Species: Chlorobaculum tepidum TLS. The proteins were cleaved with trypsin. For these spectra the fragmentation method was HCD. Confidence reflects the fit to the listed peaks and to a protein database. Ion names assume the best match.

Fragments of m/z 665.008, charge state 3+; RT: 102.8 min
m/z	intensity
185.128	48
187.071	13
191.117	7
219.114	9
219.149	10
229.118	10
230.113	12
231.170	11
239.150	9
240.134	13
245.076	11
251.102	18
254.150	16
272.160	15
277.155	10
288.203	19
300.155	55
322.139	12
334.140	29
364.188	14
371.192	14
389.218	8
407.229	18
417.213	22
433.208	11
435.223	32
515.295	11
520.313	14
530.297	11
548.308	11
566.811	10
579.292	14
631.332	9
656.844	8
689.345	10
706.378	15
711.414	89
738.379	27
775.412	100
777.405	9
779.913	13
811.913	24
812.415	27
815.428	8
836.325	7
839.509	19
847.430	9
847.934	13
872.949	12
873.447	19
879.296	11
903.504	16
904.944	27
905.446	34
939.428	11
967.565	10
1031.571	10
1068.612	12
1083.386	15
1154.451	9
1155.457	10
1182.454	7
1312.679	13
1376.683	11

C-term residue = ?
R (arginine).

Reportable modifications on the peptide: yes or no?
Yes, the peptide has oxidation on M16.

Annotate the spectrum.
y_5: 579.292
y_7 +PV: 775.412
y_8 +K: 903.504
y_9 +Q: 1031.571
y_10^2 +T: 566.811
y_11^2 +E: 631.332
y_12 +D: 1376.683
y_13^2 +V: 738.379
y_14^2 +F: 811.913
y_15^2 +A: 847.430
y_16^2 +D: 904.944
b_2 +AL: 185.128
b_3 +D: 300.155
b_4 +A: 371.192
y_5-64: 515.295
y_7-64: 711.414
y_8-64: 839.509
y_9-64: 967.565
y_10-64: 1068.612
y_12-64: 1312.679
y_13-64^2: 706.378
y_14-64^2: 779.913
y_15-64^2: 815.428
y_16-64^2: 872.949
a_3: 272.160
internal-DAF: 334.140
internal-DAFV: 433.208
y_14^2+i: 812.415
y_15^2+i: 847.934
y_16-64^2+i: 873.447
y_16^2+i: 905.446

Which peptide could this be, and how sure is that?
  ALDAFVDETQKPVTGM[Oxidation]VR: confident

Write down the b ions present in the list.
b2, b3 and b4.

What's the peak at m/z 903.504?
For m/z 903.504, the assignment is y_8: the last 8 residues (KPVTGMVR), charge 1+.

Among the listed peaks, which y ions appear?
y5, y7, y8, y9, y10, y11, y12, y13, y14, y15 and y16.